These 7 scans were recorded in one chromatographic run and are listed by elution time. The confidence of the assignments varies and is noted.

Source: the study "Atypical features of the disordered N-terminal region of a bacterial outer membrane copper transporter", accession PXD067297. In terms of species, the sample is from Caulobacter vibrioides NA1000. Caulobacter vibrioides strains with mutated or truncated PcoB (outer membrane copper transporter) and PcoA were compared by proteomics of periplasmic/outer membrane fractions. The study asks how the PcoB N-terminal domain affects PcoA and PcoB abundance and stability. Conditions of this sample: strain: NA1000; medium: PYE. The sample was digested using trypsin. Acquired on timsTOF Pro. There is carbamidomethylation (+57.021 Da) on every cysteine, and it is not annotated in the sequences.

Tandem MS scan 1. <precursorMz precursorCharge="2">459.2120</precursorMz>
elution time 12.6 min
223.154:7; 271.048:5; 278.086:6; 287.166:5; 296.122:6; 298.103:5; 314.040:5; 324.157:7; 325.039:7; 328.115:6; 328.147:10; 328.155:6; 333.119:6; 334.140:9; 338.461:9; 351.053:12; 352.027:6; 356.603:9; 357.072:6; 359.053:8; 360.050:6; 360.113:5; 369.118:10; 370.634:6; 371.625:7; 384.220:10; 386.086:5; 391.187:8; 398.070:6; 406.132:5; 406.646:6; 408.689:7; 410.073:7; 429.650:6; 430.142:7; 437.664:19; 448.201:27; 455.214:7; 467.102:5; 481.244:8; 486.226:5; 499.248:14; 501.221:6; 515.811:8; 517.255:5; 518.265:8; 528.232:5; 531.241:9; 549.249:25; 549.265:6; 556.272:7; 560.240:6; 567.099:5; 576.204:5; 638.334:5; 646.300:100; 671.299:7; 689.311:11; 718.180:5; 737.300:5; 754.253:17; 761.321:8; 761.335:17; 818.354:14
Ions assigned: [(391.187, "y_3 +KDE"), (448.201, "y_4 +G"), (549.249, "y_5 +T"), (646.300, "y_6 +P"), (761.335, "y_7 +D"), (818.354, "y_8 +G"), (531.241, "y_5-H2O"), (499.248, "int PTGKD")]
Matches:
1) VGDPTGKDE | 99%

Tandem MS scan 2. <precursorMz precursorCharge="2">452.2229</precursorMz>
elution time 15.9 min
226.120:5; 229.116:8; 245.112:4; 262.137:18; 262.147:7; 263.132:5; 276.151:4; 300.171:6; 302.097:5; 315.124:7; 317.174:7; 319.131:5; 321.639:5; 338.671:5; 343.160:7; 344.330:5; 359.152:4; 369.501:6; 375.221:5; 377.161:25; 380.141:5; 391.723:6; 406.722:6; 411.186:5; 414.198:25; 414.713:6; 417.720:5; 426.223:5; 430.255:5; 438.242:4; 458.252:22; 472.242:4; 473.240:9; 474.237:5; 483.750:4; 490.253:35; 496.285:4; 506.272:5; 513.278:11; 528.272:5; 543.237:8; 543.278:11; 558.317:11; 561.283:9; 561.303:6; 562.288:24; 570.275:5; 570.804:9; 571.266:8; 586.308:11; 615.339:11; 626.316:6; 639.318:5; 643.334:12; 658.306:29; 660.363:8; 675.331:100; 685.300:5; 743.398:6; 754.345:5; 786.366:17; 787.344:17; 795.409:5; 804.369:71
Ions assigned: [(262.137, "y_2 +KD"), (377.161, "y_3 +D"), (490.253, "y_4 +L"), (561.283, "y_5 +A"), (675.331, "y_6 +N"), (804.369, "y_7 +E"), (229.116, "b_2 +VE"), (343.160, "b_3 +N"), (414.198, "b_4 +A"), (245.112, "y_2-NH3"), (359.152, "y_3-H2O"), (472.242, "y_4-H2O"), (543.278, "y_5-H2O"), (658.306, "y_6-NH3"), (786.366, "y_7-H2O"), (787.344, "y_7-NH3")]
Matches:
1) VENALDKD | 99%

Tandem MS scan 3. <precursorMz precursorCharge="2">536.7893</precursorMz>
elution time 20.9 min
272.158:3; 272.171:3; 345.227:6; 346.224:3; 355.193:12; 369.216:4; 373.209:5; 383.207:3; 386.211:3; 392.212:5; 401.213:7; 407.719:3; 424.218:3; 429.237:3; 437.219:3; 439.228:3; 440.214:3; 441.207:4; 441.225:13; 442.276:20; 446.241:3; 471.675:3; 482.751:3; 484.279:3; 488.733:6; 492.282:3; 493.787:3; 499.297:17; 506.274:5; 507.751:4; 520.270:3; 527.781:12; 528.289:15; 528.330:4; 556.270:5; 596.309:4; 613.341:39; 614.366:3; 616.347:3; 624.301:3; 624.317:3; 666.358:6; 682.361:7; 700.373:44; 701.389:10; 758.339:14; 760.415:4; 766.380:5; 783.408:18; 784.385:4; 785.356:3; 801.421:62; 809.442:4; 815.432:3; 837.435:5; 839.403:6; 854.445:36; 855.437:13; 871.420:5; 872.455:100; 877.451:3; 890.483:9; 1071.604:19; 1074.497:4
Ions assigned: [(345.227, "y_3 +IGR"), (442.276, "y_4 +P"), (499.297, "y_5 +G"), (613.341, "y_6 +N"), (700.373, "y_7 +S"), (801.421, "y_8 +T"), (401.213, "y_8 2+"), (872.455, "y_9 +A"), (272.158, "b_3 +SLA"), (373.209, "b_4 +T"), (596.309, "y_6-NH3"), (682.361, "y_7-H2O"), (783.408, "y_8-H2O"), (784.385, "y_8-NH3"), (392.212, "y_8-H2O 2+"), (854.445, "y_9-H2O"), (855.437, "y_9-NH3"), (355.193, "b_4-H2O"), (556.270, "b_6-H2O"), (527.781, "p-H2O 2+")]
Matches:
1) SLATSNGPIGR | 99%

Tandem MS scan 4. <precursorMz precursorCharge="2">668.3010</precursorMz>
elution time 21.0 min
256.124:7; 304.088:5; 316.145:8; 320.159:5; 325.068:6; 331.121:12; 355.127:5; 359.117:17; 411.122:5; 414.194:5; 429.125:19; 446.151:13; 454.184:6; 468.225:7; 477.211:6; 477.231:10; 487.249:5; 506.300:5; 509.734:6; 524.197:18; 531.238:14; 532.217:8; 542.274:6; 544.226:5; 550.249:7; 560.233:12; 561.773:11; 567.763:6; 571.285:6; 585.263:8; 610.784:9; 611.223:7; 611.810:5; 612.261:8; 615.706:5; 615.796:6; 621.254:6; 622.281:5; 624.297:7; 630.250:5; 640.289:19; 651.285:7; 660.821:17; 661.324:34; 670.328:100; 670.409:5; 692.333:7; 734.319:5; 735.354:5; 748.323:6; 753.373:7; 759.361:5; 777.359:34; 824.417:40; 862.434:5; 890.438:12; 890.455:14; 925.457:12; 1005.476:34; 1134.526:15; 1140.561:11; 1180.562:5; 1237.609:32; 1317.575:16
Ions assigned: [(777.359, "y_7"), (890.438, "y_8 +I"), (1005.476, "y_9 +D"), (1134.526, "y_10 +E"), (567.763, "y_10 2+"), (331.121, "b_3 +SNE"), (446.151, "b_4 +D"), (759.361, "y_7-H2O"), (429.125, "b_4-NH3")]
Matches:
1) SNEDISDEDLAK | 65%
2) anything else | 35%

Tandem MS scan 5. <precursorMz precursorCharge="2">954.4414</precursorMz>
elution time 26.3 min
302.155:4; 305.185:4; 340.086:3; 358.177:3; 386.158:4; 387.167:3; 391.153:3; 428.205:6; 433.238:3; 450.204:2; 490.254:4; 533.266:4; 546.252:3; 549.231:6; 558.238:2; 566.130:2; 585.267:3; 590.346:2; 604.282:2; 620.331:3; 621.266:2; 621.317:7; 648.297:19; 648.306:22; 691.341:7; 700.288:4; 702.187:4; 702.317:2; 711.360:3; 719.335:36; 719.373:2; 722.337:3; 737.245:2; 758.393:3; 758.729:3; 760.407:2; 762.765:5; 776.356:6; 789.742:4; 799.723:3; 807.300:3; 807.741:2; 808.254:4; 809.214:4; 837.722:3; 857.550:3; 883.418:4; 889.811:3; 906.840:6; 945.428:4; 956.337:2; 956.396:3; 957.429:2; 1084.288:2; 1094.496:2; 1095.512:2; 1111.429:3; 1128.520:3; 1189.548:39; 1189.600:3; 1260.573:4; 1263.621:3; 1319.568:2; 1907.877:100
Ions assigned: [(305.185, "y_3 +TGK"), (433.238, "y_4 +Q"), (490.254, "y_5 +G"), (1189.548, "y_11"), (1260.573, "y_12 +A"), (776.356, "y_15 2+ +AGY"), (883.418, "y_17 2+ +VD"), (648.297, "b_7"), (719.335, "b_8 +A"), (1319.568, "b_13"), (691.341, "a_8"), (945.428, "p-H2O 2+"), (1907.877, "p"), (700.288, "int PN(-nh3)DYQV")]
Matches:
1) AAVDAGYAPN(-nh3)DYQVGQTGK | 30%
2) AAVDAGYAPNDYQ(-nh3)VGQTGK | 10%
3) anything else | 60%

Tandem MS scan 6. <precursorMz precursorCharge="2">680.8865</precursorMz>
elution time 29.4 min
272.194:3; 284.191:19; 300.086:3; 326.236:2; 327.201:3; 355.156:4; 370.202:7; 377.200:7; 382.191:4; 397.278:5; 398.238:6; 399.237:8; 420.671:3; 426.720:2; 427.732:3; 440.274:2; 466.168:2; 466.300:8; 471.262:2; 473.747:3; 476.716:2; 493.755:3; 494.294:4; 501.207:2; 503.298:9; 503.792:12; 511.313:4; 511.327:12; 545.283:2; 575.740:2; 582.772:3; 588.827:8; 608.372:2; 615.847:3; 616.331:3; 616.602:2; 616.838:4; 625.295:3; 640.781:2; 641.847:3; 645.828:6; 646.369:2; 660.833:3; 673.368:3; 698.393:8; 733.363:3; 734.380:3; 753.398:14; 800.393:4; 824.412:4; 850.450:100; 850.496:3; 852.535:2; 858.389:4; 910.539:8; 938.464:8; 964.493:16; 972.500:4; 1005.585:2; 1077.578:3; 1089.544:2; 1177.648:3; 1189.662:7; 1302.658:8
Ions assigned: [(471.262, "y_4"), (753.398, "y_8"), (377.200, "y_8 2+"), (850.450, "y_9 +P"), (964.493, "y_10 +N"), (1077.578, "y_11 +L"), (588.827, "y_12 2+ +V"), (284.191, "b_3 +ALV"), (397.278, "b_4 +L"), (511.327, "b_5 +N"), (608.372, "b_6 +P"), (494.294, "b_5-NH3"), (327.201, "int VLN")]
Matches:
1) ALVLNPPGAGPQAR | 90%

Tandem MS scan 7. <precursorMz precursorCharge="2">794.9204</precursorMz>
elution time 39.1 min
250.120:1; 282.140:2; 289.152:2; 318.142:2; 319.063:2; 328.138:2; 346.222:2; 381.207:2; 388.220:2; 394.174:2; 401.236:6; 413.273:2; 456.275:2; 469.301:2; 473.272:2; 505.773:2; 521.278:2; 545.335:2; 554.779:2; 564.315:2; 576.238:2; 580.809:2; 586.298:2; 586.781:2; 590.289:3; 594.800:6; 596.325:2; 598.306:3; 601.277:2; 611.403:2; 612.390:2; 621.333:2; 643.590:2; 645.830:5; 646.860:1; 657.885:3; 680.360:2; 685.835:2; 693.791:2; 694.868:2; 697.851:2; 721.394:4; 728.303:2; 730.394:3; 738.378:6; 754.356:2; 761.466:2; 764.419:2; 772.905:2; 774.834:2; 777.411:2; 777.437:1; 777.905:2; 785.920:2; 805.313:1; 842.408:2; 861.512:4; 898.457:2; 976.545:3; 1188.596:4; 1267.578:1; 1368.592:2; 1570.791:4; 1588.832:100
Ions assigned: [(1188.596, "y_10"), (594.800, "y_10 2+"), (694.868, "y_12 2+ +VT"), (738.378, "y_13 2+ +S"), (401.236, "b_4"), (861.512, "b_8"), (976.545, "b_9 +D"), (721.394, "b_13 2+"), (586.298, "y_10-NH3 2+"), (785.920, "p-H2O 2+"), (1588.832, "p")]
Matches:
1) ISVTPLHIDLTHNE | 70%
2) anything else | 30%